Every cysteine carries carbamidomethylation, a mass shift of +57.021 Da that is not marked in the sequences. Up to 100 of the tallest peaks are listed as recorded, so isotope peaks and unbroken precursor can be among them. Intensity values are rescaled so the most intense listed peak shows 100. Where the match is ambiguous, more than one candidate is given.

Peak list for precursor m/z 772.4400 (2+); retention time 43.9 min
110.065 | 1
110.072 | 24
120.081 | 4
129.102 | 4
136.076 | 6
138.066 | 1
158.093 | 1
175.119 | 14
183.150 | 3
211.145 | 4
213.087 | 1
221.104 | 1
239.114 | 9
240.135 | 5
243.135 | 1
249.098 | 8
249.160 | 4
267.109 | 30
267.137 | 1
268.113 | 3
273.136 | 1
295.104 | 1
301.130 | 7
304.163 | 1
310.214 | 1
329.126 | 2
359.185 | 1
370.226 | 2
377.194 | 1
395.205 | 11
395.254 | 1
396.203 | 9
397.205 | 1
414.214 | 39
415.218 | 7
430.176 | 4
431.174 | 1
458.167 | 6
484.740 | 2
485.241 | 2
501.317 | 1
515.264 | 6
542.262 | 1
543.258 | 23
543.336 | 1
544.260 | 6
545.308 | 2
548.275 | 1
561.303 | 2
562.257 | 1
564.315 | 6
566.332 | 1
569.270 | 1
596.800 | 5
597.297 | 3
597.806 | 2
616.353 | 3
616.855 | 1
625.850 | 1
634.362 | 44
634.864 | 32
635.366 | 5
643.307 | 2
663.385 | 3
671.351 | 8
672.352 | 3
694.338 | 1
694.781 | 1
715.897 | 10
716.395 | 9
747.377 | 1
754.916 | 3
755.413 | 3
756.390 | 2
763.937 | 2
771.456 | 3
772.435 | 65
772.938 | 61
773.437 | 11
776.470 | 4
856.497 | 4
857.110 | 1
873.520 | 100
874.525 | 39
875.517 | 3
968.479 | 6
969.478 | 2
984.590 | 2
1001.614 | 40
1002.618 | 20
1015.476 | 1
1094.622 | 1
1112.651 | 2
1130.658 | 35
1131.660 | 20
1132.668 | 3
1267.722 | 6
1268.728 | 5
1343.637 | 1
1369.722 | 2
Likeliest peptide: LYHEKPLVFLER
Certainty: 0.99
Chemical formula: C74H114N18O18; Theoretical neutral mass: 1542.8558 Da; Matched intensity: 88%; Bonds covered: 10 of 11; Neutral mass: 1542.865 Da; Order taken from the database: F9-L10
Peaks accounted for: 110.072 imm H; 120.081 imm F; 136.076 imm Y; 158.093 y1-NH3; 175.119 y1; 183.150 internal-PL-CO; 211.145 internal-PL; 239.114 internal-HE-CO; 243.135 internal-LE; 249.098 internal-HE-H2O; 249.160 a2; 267.109 internal-HE; 268.113 internal-HE 13C; 273.136 internal-YH-CO; 301.130 internal-YH; 304.163 y2; 310.214 internal-PLV; 377.194 internal-HEK-H2O; 395.205 internal-HEK; 414.214 b3; 415.218 b3 13C; 430.176 internal-YHE; 501.317 y8^2+; 515.264 a4; 543.258 b4; 544.260 b4 13C; 564.315 y4; 625.850 y10-NH3^2+; 634.362 y10^2+; 634.864 y10^2+ 13C; 635.366 y10^2+ 13C2; 663.385 y5; 671.351 b5; 672.352 b5 13C; 715.897 y11^2+; 716.395 y11^2+ 13C; 772.435 p^2+; 772.938 p^2+ 13C; 773.437 p^2+ 13C2; 776.470 y6; 856.497 y7-NH3; 873.520 y7; 874.525 y7 13C; 984.590 y8-NH3; 1001.614 y8; 1002.618 y8 13C; 1112.651 y9-H2O; 1130.658 y9; 1131.660 y9 13C; 1132.668 y9 13C2; 1267.722 y10; 1268.728 y10 13C

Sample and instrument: The biological source of the sample is Homo sapiens. Fragmentation was done with HCD.